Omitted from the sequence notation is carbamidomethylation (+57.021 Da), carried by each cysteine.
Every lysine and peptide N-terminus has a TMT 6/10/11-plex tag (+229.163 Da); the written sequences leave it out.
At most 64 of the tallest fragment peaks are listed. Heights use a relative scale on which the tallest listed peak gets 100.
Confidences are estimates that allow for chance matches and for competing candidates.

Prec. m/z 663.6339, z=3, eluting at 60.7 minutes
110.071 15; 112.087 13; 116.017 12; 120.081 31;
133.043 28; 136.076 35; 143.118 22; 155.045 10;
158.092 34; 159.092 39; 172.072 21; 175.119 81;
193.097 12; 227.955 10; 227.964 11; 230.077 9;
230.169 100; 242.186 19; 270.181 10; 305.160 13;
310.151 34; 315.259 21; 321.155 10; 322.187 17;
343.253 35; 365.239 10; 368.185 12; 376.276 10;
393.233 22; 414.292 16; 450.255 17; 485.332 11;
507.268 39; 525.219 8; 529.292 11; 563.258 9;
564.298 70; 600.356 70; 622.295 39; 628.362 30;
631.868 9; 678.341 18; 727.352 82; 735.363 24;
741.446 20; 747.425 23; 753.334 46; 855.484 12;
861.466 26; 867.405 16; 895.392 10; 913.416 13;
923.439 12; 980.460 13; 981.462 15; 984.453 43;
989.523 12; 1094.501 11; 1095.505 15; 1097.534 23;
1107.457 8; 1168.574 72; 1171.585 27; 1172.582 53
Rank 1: YGNNGCNGGLMDNAFR [very strong]
Modified residues: only the fixed ones
Chemical formula: C79[13C]4H126N25[15N]O27S2
Calculated mass: 1987.8832 Da
Explained intensity: 43%
Bond coverage: 13 of 15
Order taken from the database: G9-L10, N13-A14
Peak identities:
  112.087 immonium R-NH3
  120.081 immonium F
  133.043 immonium C(cam)
  136.076 immonium Y
  158.092 y1-NH3
  175.119 y1
  230.169 cleaved tag
  305.160 y2-NH3
  322.187 y2
  365.239 a1
  393.233 b1
  450.255 b2
  507.268 y4
  564.298 b3
  622.295 y5
  678.341 b4
  735.363 b5
  753.334 y6
  895.392 b6
  923.439 y8
  980.460 y9
  981.462 y9 M+1
  1094.501 y10

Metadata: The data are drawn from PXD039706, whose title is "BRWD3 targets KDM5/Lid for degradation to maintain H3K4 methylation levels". Origin (species): Drosophila melanogaster. Experimental condition: material: embryos; time: 18-24 h after egg laying; extract: anti-HA immunoprecipitation; mixed conditions: BRWD3-HA IP and Oregon-R control IP, 3 replicates each. The proteins underwent trypsin digestion. Instrument and fragmentation method: Orbitrap Fusion, HCD.